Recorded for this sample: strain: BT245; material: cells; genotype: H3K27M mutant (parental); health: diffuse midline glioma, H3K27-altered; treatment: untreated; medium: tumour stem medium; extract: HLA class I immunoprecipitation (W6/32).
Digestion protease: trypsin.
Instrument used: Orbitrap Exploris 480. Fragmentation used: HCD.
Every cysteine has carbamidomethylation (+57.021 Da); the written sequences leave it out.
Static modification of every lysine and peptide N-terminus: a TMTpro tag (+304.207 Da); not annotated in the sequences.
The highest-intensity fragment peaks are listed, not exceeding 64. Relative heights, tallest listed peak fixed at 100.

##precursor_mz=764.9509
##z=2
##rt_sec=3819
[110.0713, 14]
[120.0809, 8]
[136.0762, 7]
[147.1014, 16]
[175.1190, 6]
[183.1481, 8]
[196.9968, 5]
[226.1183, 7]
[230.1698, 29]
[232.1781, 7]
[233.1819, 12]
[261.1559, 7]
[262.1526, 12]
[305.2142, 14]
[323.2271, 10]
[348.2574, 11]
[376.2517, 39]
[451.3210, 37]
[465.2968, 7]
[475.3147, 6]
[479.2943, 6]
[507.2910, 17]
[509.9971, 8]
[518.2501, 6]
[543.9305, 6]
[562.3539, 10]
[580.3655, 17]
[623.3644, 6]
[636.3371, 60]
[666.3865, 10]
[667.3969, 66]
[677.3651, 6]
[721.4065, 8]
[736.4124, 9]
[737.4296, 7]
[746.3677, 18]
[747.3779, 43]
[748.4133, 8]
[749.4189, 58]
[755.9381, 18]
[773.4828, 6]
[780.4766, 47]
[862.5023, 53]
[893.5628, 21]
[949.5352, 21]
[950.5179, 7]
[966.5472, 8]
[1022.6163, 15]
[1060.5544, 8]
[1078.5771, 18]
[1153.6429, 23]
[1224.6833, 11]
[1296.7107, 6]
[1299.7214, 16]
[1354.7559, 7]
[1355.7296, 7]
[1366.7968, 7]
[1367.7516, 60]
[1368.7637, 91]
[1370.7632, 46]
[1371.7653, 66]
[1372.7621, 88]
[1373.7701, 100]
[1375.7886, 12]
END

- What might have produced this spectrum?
  AMEIISEK - 99%

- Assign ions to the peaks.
  667.3969  y3
636.3371  b3
749.4189  b4
862.5023  b5
780.4766  y4
376.2517  b1
451.3210  y1
1153.6429  y7
893.5628  y5
949.5352  b6
755.9381  parent-H2O++
1078.5771  b7
507.2910  b2
580.3655  y2
1022.6163  y6
305.2142  tag ion
348.2574  a1
562.3539  y2-H2O
1060.5544  b7-H2O
479.2943  a2

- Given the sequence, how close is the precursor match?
  +2.9 ppm, based on a calculated m/z of 764.9487.

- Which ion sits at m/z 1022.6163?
  m/z 1022.6163 represents y6, namely the last 6 residues (EIISEK), charge 1+.

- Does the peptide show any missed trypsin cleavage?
  It has none.

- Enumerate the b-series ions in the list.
  b1, b2, b3, b4, b5, b6 and b7.